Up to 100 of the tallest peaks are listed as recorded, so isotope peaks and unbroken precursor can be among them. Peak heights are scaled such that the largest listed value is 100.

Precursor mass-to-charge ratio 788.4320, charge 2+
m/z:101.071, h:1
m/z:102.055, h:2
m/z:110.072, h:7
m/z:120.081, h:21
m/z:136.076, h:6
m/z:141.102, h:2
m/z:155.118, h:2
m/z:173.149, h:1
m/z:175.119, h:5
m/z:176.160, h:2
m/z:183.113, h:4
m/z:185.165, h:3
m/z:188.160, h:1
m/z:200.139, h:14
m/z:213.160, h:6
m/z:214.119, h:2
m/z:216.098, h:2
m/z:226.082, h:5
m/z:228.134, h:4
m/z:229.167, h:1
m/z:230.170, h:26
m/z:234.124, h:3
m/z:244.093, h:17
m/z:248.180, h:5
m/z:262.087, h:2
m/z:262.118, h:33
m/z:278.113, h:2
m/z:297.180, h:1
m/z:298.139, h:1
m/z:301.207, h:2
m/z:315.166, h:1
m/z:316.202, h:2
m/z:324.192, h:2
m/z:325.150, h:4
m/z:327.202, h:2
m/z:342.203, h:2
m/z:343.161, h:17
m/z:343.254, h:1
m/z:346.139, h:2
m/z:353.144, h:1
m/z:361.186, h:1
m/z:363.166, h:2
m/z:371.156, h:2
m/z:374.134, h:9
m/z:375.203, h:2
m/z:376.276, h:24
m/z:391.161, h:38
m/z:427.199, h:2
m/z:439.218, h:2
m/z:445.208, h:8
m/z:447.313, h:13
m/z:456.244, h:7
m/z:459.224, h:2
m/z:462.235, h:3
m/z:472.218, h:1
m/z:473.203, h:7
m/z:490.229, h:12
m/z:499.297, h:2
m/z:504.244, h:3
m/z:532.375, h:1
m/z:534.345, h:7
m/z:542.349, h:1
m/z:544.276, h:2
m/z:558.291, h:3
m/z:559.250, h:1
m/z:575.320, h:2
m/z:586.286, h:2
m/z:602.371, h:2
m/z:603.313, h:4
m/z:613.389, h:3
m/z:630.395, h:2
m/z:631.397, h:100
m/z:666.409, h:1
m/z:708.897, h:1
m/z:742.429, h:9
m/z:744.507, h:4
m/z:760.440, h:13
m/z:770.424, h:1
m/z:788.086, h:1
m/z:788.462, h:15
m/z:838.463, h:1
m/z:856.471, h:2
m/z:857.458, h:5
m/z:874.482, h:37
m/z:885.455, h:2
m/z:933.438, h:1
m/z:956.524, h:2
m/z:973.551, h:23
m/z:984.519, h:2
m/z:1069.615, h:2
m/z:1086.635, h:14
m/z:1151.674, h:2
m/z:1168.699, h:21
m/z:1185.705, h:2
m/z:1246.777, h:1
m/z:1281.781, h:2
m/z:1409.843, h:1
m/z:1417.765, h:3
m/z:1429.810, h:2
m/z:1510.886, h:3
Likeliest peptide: FNEVLVNEPSAK[TMT6plex]
Probability: 0.99
Mods: a TMT 6/10/11-plex tag on K12
Calculated monoisotopic mass: 1574.8507 Da
Matched intensity: 73%
Cleavages seen: 10 of 11
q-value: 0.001
Protein match: ATP-dependent Clp protease ATP-binding subunit ClpL (clpL, Q99R88)
Protein positions: 255-266
Precursor neutral mass: 1574.849 Da
Order not fixed by the main ion series: F1-N2
Annotation:
E immonium: 102.055
F immonium: 120.081
internal VL-CO: 185.165
internal VL: 213.160
internal VN: 214.119
internal NE-CO: 216.098
internal NE-H2O: 226.082
cleaved tag: 230.170
a2: 234.124
internal NE: 244.093
b2: 262.118
internal EVL-H2O: 324.192
internal NEV-H2O: 325.150
internal LVN: 327.202
internal EVL: 342.203
internal NEV: 343.161
a3: 363.166
b3-NH3: 374.134
y1: 376.276
b3: 391.161
y2: 447.313
internal NEVL: 456.244
a4: 462.235
b4-H2O: 472.218
b4-NH3: 473.203
b4: 490.229
y3: 534.345
a5: 575.320
b5-NH3: 586.286
b5: 603.313
y4-H2O: 613.389
y4: 631.397
y5-H2O: 742.429
y5: 760.440
y6-H2O: 856.471
y6-NH3: 857.458
y6: 874.482
y7-NH3: 956.524
y7: 973.551
y8-NH3: 1069.615
y8: 1086.635
y9: 1185.705

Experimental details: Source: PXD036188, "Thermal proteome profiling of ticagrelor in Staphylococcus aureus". This one is from Staphylococcus aureus. Sample details: tmt mix: ticagrelor doses and temperatures (2D thermal proteome profiling). The digestion used trypsin. Instrument: Q Exactive.